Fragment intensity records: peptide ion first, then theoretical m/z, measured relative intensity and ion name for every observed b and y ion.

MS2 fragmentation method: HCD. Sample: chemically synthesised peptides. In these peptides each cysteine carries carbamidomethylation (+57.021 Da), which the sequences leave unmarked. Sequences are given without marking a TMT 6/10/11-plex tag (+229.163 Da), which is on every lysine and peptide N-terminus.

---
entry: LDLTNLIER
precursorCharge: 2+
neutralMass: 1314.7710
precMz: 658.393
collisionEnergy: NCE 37
mz: [175.119, 458.281, 786.456, 858.504, 899.540, 343.254, 973.531, 1141.667, 1012.624, 571.365, 672.413, 745.420, 304.162, 644.373, 417.246, 530.330]
y: [999, 779, 549, 529, 480, 320, 320, 240, 180, 170, 140, 120, 80, 80, 50, 50]
label: ["y1", "b2", "b5", "y7", "b6", "b1", "y8", "b8", "b7", "b3", "b4", "y6", "y2", "y5", "y3", "y4"]

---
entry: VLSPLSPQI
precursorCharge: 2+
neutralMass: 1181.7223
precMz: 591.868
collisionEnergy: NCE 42
mz: [529.355, 329.239, 442.323, 357.213, 739.492, 826.524, 260.160, 626.407, 132.102]
y: [999, 599, 519, 300, 290, 200, 100, 60, 40]
label: ["b3", "b1", "b2", "y3", "b5", "b6", "y2", "b4", "y1"]

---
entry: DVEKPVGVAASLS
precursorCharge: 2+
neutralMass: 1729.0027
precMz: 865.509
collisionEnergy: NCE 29
mz: [756.445, 712.929, 677.411, 641.892, 812.987, 592.358, 563.847, 345.197, 930.566, 573.308, 800.451, 219.134, 444.266, 1126.687, 1282.777, 1157.709, 1183.709, 1353.814, 1385.820, 306.166, 377.203, 1286.752, 1424.851]
y: [999, 789, 719, 500, 360, 230, 210, 120, 120, 90, 50, 40, 40, 40, 40, 30, 20, 20, 20, 10, 10, 10, 10]
label: ["b11²⁺", "b10²⁺", "b9²⁺", "b8²⁺", "b12²⁺", "b7²⁺", "b6²⁺", "b1", "b4", "b3", "y9", "y2", "b2", "b6", "b8", "y10", "b7", "b9", "y12", "y3", "y4", "y11", "b10"]

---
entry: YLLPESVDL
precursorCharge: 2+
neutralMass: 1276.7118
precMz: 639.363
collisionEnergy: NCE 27
mz: [619.402, 247.129, 845.497, 932.529, 1031.597, 659.325, 506.318, 1146.624, 132.102]
y: [999, 350, 350, 340, 190, 110, 100, 100, 80]
label: ["b3", "y2", "b5", "b6", "b7", "y6", "b2", "b8", "y1"]